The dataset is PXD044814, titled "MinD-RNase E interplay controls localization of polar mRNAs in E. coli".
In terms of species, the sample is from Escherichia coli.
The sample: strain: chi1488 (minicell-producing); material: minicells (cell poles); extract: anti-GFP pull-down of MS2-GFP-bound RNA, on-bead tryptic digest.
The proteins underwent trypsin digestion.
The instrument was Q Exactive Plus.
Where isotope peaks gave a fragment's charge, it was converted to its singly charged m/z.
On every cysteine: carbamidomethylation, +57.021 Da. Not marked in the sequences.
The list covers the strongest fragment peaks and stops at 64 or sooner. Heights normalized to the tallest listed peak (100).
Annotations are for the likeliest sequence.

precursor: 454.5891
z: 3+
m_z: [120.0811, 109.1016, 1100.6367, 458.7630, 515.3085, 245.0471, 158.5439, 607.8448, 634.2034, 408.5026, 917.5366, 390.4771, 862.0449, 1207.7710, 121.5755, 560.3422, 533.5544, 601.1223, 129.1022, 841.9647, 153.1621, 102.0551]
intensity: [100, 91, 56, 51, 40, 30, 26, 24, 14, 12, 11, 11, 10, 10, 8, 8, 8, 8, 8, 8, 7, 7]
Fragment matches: y5 = 560.3422, y9++ = 458.7630, y10++ +I = 515.3085, y11 +A = 1100.6367, y12++ +N = 607.8448, imm(E) = 102.0551, imm(F) = 120.0811
Ranked matches:
* FNAIGEAVKAVSR, 90%
Calculated mass: 1360.7463 Da
Error: -0.6 ppm
Share of listed intensity explained: 52%
Backbone bonds with an ion: 5 of 12
From protein: Protein YdgH (ydgH, P76177)
Position in protein: 46-58
Organism: Escherichia coli
Measured neutral mass: 1360.745 Da